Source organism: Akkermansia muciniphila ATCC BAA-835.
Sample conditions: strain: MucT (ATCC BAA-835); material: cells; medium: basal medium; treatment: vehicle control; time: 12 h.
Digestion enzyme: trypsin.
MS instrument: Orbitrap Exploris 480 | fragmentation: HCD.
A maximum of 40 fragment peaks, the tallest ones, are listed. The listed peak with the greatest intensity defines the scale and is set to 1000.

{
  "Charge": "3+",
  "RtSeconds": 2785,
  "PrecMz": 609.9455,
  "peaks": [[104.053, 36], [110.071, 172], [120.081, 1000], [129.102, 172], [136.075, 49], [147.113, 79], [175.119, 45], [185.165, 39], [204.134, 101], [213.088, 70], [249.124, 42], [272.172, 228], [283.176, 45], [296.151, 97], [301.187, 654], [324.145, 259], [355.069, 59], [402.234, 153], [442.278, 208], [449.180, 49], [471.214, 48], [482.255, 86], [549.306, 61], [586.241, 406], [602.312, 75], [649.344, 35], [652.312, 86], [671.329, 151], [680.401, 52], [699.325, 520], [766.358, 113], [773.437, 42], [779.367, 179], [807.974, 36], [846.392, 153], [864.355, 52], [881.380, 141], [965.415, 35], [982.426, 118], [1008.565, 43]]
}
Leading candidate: HWFDIFTDNCFTPGK (99%)
PTMs: none
Chemical formula: C86H114N20O23S
Calculated mass: 1826.8086 Da
Bonds covered: 13 of 14
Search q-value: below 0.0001
From protein: N-acylglucosamine 2-epimerase (Amuc_1947, B2UNP4)
Location: 146-160
Protein's organism: Akkermansia muciniphila
Peaks accounted for:
120.08,imm. F
301.19,y3
699.33,b5
586.24,b4
324.15,b2
110.07,imm. H
129.10,y1-H2O
846.39,b6
402.23,y4
671.33,a5
881.38,y8
982.43,y9
766.36,y7
204.13,y2
296.15,a2
652.31,y6
147.11,y1
549.31,y5
864.36,y8-NH3
449.18,internal WFD
471.21,b3
283.18,y3-H2O
249.12,internal FT